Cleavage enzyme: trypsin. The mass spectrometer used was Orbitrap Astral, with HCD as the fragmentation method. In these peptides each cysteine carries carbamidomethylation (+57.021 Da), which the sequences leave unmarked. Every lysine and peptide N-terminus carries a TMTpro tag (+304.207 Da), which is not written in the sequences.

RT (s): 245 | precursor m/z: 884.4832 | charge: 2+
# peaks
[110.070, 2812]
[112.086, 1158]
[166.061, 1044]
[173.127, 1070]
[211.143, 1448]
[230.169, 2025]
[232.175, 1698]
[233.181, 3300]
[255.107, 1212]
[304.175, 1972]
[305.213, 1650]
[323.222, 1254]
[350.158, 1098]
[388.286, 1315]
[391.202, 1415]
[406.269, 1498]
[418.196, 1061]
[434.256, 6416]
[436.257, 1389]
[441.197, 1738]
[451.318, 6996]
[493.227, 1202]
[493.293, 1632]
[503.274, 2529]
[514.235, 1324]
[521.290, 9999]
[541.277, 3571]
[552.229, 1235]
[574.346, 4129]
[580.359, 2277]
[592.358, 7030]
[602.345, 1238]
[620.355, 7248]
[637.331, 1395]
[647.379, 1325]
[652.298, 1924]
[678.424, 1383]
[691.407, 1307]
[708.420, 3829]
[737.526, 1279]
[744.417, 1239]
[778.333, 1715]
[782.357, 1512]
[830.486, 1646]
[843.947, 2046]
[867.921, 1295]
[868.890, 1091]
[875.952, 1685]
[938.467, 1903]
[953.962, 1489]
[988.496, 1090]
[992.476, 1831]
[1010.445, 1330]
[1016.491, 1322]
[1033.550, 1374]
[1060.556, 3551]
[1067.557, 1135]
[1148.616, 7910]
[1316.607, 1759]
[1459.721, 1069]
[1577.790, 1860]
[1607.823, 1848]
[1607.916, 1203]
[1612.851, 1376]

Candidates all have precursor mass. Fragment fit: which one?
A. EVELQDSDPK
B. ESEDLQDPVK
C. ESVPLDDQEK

(C)
In terms of matched b and y ions, the counts are 2 for A, 3 for B and 10 for C.

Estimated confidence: secure, 99%
Peak annotations: 211.143 (internal PL), 305.213 (cleaved tag), 406.269 (a(1)+), 434.256 (b(1)+), 441.197 (internal PLDD), 451.318 (y(1)+), 493.293 (a(2)+), 503.274 (b(2)-H2O+), 521.290 (b(2)+), 580.359 (y(2)+), 592.358 (a(3)+), 602.345 (b(3)-H2O+), 620.355 (b(3)+), 691.407 (y(3)-NH3+), 708.420 (y(3)+), 830.486 (b(5)+), 938.467 (y(5)+), 1033.550 (y(6)-H2O+), 1060.556 (b(7)+), 1148.616 (y(7)+)